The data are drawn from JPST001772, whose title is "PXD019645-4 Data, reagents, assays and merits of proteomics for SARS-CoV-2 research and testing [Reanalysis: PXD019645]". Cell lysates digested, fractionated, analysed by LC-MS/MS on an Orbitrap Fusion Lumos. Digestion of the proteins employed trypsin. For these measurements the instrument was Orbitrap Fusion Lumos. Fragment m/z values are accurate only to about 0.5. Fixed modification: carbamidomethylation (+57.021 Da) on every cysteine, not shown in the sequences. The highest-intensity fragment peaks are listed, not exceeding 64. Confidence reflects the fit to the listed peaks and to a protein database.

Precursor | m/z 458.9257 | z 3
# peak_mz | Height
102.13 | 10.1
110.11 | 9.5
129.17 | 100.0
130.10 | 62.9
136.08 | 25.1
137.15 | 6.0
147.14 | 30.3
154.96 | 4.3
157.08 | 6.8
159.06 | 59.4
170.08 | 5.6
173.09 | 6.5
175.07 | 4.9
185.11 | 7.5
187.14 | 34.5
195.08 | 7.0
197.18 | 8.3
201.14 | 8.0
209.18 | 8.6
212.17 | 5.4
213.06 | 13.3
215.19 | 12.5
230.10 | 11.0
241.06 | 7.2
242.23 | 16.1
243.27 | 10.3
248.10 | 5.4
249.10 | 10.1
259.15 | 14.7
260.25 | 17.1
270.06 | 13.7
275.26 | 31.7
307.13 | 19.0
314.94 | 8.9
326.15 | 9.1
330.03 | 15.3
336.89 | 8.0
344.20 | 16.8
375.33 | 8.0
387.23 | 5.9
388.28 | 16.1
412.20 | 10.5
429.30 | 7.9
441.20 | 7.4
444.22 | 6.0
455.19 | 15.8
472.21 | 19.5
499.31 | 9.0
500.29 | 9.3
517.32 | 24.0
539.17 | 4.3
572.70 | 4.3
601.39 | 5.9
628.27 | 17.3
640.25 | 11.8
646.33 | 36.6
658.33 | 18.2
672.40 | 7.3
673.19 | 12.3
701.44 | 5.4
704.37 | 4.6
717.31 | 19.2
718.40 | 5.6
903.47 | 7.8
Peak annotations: 147.14: y1, 275.26: y2, 388.28: y3, 517.32: y4, 259.15: y4(2+), 646.33: y5, 717.31: y6, 903.47: y7, 230.10: b2, 472.21: b4, 658.33: b5, 129.17: y1-H2O, 499.31: y4-H2O, 500.29: y4-NH3, 212.17: b2-H2O, 213.06: b2-NH3, 326.15: b3-NH3, 455.19: b4-NH3, 159.06: Imm-W, 718.40: y6 isotope
Plausible peptides:
- KTIEWAEEIKK, 99%
PTMs: none
Formula: C63H103N15O19
Monoisotopic mass: 1373.7555 Da
Explained intensity: 48%
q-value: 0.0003